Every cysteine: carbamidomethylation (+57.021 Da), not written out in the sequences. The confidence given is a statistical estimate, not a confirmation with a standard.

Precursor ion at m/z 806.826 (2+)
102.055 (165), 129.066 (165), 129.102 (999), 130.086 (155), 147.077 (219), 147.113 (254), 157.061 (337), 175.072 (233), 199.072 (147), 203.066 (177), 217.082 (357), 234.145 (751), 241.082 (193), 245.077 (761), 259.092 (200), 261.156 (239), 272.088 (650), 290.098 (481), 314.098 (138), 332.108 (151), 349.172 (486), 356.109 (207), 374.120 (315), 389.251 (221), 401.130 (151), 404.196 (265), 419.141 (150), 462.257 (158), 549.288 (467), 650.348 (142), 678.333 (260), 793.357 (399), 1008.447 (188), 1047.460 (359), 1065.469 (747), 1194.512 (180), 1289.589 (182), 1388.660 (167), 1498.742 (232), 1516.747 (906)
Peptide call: EEDSPEM[Oxidation]CRKCR 60%
Observed mass: 1611.637 Da
Annotation:
- a1, 102.055
- b2-H2O, 241.082
- b2, 259.092
- b3-H2O, 356.109
- b3, 374.120

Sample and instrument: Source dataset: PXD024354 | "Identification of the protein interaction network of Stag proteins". The specimen is from Homo sapiens. The study maps chromatin-bound STAG1 (SA1) interaction partners in HCT116 cells with and without acute auxin-induced RAD21 (cohesin) degradation. SA1 immunoprecipitations from untreated, auxin-treated, control siRNA and SA1 siRNA cells, plus IgG mock pulldowns, were compared by label-free quantification in three biological replicates. The sample: strain: HCT116 RAD21-mAID-mClover OsTIR1; material: chromatin-bound protein immunoprecipitate. Digest: trypsin. The instrument was Q Exactive. Multiply charged fragments may be listed at their singly charged m/z, since the data were charge-deconvoluted.